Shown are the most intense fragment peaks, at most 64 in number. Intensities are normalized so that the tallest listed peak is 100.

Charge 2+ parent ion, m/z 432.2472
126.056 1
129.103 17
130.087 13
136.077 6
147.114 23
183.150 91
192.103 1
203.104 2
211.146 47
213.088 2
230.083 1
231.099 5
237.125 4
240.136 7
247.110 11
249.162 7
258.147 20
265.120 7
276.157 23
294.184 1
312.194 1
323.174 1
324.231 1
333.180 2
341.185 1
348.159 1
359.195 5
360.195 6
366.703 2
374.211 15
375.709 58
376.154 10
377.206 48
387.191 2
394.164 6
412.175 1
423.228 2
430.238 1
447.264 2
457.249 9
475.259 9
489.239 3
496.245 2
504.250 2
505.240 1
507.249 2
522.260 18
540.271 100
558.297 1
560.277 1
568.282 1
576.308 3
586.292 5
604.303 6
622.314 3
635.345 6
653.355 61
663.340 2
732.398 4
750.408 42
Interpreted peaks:
147.114: y1 +K
276.157: y2 +E
377.206: y3 +T
540.271: y4 +Y
653.355: y5 +I
750.408: y6 +P
375.709: y6++
211.146: b2 +LP
324.231: b3 +I
129.103: y1-H2O
130.087: y1-NH3
258.147: y2-H2O
359.195: y3-H2O
522.260: y4-H2O
635.345: y5-H2O
732.398: y6-H2O
366.703: y6-H2O++
183.150: a2
203.104: int(TE-CO)
213.088: int(TE-H2O)
231.099: int(TE)
237.125: int(YT-CO)
247.110: int(YT-H2O)
265.120: int(YT)
374.211: int(PIY)
376.154: int(YTE-H2O)
394.164: int(YTE)
475.259: int(PIYT)
507.249: int(IYTE)
604.303: int(PIYTE)
136.077: Y immonium
Best candidate: LPIYTEK
Assignment confidence: high
Modified residues: none
Chemical formula: C41H66N8O12
Calculated monoisotopic mass: 862.4800 Da
Mass error: -0.2 ppm
Share of listed intensity explained: 90%
Precursor neutral mass: 862.480 Da
Residues whose order the peaks leave open: none

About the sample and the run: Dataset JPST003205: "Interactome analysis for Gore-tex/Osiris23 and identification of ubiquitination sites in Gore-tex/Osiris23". Taxon: Drosophila melanogaster. Sample conditions: strain: Schneider 2 (S2) cells; material: cultured cells; medium: Sf-900II serum-free medium. The protease here was trypsin.